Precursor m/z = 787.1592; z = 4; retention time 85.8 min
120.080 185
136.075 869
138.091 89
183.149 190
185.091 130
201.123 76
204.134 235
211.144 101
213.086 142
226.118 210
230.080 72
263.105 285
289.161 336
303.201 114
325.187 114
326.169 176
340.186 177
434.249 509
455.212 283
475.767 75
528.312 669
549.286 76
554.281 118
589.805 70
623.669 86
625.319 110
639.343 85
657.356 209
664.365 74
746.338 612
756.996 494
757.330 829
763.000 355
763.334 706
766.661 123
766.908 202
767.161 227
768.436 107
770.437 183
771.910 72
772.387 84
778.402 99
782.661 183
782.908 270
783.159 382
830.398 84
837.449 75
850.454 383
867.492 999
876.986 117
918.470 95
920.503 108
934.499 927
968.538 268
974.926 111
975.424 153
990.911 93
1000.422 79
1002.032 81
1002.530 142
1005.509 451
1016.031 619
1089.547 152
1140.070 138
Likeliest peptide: no confident match

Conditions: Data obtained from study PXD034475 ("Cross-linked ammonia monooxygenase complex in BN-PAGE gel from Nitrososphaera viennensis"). The biological material was derived from Nitrososphaera viennensis EN76. Experimental condition: strain: EN76; material: membrane protein complex (ammonia monooxygenase band); treatment: DSSO cross-linking; medium: freshwater medium with ammonium chloride and pyruvate, continuous culture; extract: DDM membrane extract, BN-PAGE band 7. Digest: trypsin. Acquisition details: instrument Q Exactive HF, fragmentation HCD.